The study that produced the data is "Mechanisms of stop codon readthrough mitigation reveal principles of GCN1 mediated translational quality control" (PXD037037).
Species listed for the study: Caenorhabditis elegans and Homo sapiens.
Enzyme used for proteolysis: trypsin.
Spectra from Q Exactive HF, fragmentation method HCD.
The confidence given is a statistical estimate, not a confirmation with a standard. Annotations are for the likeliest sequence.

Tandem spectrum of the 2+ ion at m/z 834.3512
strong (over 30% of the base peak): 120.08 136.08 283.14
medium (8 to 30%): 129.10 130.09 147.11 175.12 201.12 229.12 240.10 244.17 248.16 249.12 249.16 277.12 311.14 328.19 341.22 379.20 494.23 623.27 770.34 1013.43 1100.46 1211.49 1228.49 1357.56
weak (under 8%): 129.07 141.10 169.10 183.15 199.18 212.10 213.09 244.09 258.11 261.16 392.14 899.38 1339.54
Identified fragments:
120.08 → imm F
129.10 → y(1)-H2O
130.09 → y(1)-NH3
136.08 → imm Y
147.11 → y(1)
240.10 → internal EQ-H2O
244.09 → internal NE
248.16 → y(2)
249.12 → internal FE-CO
258.11 → internal EQ
277.12 → internal FE
283.14 → a(2)
311.14 → b(2)
379.20 → y(3)
392.14 → internal FED
494.23 → y(4)
623.27 → y(5)
770.34 → y(6)
899.38 → y(7)
1013.43 → y(8)
1100.46 → y(9)
1211.49 → y(10)-NH3
1339.54 → y(11)-H2O
1357.56 → y(11)
Candidate peptides:
* YFEQSNEFEDMTK (very high)
Chemical formula: C73H102N16O27S
Error: +3.4 ppm
Backbone bonds with an ion: 10 of 12
Protein's organism: Caenorhabditis elegans